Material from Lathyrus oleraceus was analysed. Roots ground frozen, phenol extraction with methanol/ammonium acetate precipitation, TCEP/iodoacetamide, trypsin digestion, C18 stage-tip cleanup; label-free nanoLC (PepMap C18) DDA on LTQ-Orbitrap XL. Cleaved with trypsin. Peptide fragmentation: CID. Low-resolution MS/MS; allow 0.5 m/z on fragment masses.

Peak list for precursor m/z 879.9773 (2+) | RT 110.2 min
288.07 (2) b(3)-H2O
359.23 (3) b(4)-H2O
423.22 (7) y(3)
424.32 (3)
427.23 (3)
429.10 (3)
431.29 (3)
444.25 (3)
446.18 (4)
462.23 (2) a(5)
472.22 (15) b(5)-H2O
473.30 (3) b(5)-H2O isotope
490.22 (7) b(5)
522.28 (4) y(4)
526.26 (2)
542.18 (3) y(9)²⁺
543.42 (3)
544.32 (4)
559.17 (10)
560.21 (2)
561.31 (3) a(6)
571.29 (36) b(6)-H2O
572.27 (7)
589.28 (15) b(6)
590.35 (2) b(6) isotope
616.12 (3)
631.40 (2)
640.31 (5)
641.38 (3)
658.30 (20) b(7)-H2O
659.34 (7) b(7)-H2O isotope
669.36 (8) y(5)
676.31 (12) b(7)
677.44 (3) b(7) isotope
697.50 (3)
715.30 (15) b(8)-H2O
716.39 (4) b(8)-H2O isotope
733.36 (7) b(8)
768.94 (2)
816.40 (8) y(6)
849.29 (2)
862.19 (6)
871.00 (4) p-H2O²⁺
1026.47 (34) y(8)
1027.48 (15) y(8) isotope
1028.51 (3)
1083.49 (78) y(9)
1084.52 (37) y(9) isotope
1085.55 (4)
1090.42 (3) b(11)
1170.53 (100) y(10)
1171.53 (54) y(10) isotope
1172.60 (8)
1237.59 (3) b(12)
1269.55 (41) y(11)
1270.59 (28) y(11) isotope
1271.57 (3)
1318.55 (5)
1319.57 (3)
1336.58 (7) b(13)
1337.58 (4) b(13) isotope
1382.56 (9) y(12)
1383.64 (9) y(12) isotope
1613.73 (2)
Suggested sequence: FGTALVSGPIFFVFEK
How sure: 99%
Next best: none in contention
Modified residues: none
Formula: C88H127N17O21
Precursor error: +0.5 ppm
Explained intensity: 86%
Cleavages seen: 9 of 15
From protein: Plasma membrane-associated cation-binding protein 1 (KIW84_014233, A0A9D5BM68)
Position in protein: 110-125
Organism: Pisum sativum
Observed mass: 1757.940 Da